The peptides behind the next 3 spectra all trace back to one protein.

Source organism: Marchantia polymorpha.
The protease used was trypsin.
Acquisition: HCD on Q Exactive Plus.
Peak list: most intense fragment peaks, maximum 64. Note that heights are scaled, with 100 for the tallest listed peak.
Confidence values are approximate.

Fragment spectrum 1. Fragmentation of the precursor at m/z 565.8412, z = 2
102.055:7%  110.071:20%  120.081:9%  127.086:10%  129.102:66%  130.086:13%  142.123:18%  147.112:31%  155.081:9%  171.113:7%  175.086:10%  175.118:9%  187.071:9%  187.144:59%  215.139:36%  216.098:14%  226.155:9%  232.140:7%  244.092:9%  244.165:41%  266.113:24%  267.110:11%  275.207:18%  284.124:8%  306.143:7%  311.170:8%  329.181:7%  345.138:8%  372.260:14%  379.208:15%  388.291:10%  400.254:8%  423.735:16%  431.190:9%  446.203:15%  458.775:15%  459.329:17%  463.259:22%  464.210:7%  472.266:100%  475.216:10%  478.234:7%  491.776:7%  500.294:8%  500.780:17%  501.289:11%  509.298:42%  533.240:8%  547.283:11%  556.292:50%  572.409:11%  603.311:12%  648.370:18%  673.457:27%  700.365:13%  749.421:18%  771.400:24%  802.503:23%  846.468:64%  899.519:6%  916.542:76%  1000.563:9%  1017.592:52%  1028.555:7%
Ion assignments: imm. E (102.06); y1-18 (129.10); y1-17 (130.09); y1 (147.11); a2 (187.14); b2 (215.14); y2 (275.21); b3-18 (311.17); b3 (329.18); TNE internal (345.14); y3 (388.29); y8(2+) (458.78); y4 (459.33); y9-18(2+) (500.29); y9-17(2+) (500.78); y9(2+) (509.30); y5 (572.41); y6 (673.46); y7 (802.50); y8-17 (899.52); y8 (916.54); y9-17 (1000.56); y9 (1017.59)
Assignment: ITNETIALKK (firm)
Another precursor seems to contribute: EGPPTFEKPK, charge 2, m/z 565.30; its peaks: b2 (187.07); y2 (244.17); b3 (284.12); y3 (372.26); y5 (648.37); y6 (749.42); y7 (846.47)

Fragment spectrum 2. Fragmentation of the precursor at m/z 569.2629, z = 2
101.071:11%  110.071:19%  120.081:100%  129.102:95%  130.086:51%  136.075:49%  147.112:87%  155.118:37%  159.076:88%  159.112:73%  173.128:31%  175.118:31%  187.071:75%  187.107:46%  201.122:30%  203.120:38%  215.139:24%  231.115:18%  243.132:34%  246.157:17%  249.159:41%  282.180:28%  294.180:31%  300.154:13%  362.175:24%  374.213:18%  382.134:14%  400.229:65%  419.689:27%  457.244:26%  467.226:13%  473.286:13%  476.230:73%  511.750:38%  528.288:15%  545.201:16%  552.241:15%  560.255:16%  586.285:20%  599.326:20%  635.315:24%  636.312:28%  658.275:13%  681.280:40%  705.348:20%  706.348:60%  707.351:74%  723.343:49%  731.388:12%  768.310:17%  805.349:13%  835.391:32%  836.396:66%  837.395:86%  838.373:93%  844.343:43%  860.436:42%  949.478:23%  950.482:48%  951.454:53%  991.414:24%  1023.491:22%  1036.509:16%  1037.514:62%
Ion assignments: imm. H (110.07); imm. F (120.08); y1-18 (129.10); y1-17 (130.09); imm. Y (136.08); y1 (147.11); a2 (159.08); b2 (187.07); y2 (294.18); b3 (300.15); y5(2+) (362.18); DHE internal (382.13); y6(2+) (419.69); y3 (457.24); y7-18(2+) (467.23); y7(2+) (476.23); y8(2+) (511.75); DHEY internal (545.20); b5 (552.24); precursor-18(2+) (560.26); y4 (586.29); b6 (681.28); y5 (723.34); y6 (838.37); b7 (844.34); y7 (951.45); b8 (991.41)
Assignment: DALDHEYFK (firm)

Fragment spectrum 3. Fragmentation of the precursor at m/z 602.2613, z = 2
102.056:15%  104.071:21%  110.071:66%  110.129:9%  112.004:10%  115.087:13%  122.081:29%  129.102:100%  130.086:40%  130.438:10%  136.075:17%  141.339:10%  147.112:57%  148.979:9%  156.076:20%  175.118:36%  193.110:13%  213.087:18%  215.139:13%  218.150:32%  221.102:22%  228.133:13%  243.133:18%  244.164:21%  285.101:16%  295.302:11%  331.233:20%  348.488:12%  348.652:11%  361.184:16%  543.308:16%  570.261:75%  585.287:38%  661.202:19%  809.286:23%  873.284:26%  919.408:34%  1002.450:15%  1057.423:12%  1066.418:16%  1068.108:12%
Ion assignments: imm. H (110.07); y1-18 (129.10); y1-17 (130.09); y1 (147.11); y2 (218.15); b2-64 (221.10); b2 (285.10); y3 (331.23); y5 (543.31); precursor-64(2+) (570.26); b5 (661.20); b7-64 (809.29); b7 (873.28); y8 (919.41); y9-64 (1002.45); b9 (1057.42)
Assignment: HM(ox)DTC(cam)PDLAK (firm)

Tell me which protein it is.
cyclin-dependent kinase (AXG93_1027s1100, A0A176W1S0).

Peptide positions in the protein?
ITNETIALKK (25-34), HMDTCPDLAK (90-99), DALDHEYFK (249-257).

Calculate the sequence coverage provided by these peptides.
Coverage = 29/263 residues = 11%.